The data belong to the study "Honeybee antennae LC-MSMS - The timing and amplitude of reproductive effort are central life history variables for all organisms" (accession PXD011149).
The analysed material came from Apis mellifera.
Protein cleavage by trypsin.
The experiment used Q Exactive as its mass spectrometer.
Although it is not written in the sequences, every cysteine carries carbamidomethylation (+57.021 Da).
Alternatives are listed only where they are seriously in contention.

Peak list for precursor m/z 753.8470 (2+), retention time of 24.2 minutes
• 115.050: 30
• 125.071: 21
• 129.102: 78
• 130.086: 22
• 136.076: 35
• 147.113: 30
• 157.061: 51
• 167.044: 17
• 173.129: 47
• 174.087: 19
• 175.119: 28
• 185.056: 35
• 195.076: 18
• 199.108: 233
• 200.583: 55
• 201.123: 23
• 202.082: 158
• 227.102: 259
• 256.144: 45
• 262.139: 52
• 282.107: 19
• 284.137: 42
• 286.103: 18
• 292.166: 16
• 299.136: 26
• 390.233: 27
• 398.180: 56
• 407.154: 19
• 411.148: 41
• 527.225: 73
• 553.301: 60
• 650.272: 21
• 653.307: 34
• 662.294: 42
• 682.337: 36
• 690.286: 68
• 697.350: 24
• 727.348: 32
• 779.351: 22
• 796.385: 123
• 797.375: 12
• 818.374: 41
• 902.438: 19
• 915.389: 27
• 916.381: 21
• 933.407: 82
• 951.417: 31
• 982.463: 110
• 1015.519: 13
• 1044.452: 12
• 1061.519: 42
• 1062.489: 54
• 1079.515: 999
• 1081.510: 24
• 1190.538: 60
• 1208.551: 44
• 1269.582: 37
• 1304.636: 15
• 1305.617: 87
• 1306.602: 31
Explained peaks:
1079.515 → y8
227.102 → internal-PE
199.108 → internal-PE-CO
202.082 → b2
796.385 → y6
982.463 → y7
1305.617 → y10
129.102 → y1-H2O
527.225 → internal-EPWN
690.286 → internal-PWNEY
553.301 → y4
1190.538 → y9-H2O
398.180 → internal-PWN
1062.489 → y8-NH3
262.139 → y2
256.144 → internal-PW-CO
1208.551 → y9
284.137 → internal-PW
1061.519 → y8-H2O
411.148 → b4-NH3
682.337 → y5
185.056 → b2-NH3
136.076 → Imm-Y
653.307 → y10++
147.113 → y1
390.233 → y3
299.136 → b3
779.351 → y6-NH3
130.086 → y1-NH3
174.087 → a2
407.154 → internal-NEY
282.107 → b3-NH3
292.166 → internal-YK
Candidate: SNPEPWNEYKDK (0.99)
Modified residues: none | Calculated monoisotopic mass: 1505.6787 Da | Source protein: Cytochrome c oxidase subunit NDUFA4 (552809, A0A7M7GZJ3) | Residues: 54-65 | Protein's organism: Apis mellifera